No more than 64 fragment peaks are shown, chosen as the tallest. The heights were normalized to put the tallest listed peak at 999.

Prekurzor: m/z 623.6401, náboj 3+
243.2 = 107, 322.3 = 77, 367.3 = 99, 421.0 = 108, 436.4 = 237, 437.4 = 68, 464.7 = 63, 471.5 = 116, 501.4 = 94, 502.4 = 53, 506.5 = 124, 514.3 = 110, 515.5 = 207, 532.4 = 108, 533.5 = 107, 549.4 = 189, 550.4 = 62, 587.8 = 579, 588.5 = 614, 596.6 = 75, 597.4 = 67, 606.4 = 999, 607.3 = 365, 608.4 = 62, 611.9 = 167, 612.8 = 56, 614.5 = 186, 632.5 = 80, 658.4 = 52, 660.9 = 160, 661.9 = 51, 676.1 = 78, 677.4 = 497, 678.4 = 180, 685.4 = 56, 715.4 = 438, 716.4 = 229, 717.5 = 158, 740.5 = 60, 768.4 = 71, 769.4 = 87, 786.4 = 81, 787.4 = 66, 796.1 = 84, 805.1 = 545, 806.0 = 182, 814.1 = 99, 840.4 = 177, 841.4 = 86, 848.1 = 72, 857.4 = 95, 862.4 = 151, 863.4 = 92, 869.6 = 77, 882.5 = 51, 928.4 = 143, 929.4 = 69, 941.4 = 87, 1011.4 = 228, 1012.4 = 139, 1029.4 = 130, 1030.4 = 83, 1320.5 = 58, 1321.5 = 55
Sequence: IEEELGDAATYAGLNFR
Match probability: 99%
Mods: none | Chemical formula: C82H125N21O29 | Error: +1.7 ppm | Share of listed intensity explained: 68% | Cleavages seen: 13 of 16 | Organism: Ceratopteris richardii | Observed mass: 1867.898 Da
Marked peaks: 243.2 = b2+, 322.3 = y2+, 436.4 = y3+, 437.4 = y3+ isotope, 464.7 = b9++, 471.5 = y8++, 501.4 = b4+, 506.5 = b10-H2O++ or y9++, 515.5 = b10++, 532.4 = y4-NH3+, 549.4 = y4+, 550.4 = y4+ isotope, 587.8 = b11-H2O++, 606.4 = y5+, 607.3 = y5+ isotope, 614.5 = b5+, 632.5 = b12++, 660.9 = b13++, 676.1 = y13-H2O++, 677.4 = y6+, 678.4 = y6+ isotope, 740.5 = y14-H2O++, 768.4 = b7-H2O+, 786.4 = b7+, 805.1 = y15-H2O++, 814.1 = y15++, 840.4 = y7+, 841.4 = y7+ isotope, 848.1 = b16++, 857.4 = b8+, 869.6 = y16-H2O++, 928.4 = b9+, 929.4 = b9+ isotope, 941.4 = y8+, 1011.4 = b10-H2O+, 1012.4 = b10-H2O+ isotope, 1029.4 = b10+, 1030.4 = b10+ isotope, 1320.5 = b13+, 1321.5 = b13+ isotope

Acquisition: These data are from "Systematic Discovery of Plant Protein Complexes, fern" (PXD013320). Material from Ceratopteris richardii was analysed. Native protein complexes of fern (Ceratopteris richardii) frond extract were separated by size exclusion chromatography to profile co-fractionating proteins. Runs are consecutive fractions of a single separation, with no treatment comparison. For digestion, trypsin was used. Data were collected on Orbitrap Fusion. Fragments were measured at unit resolution, so match them within 0.5 m/z.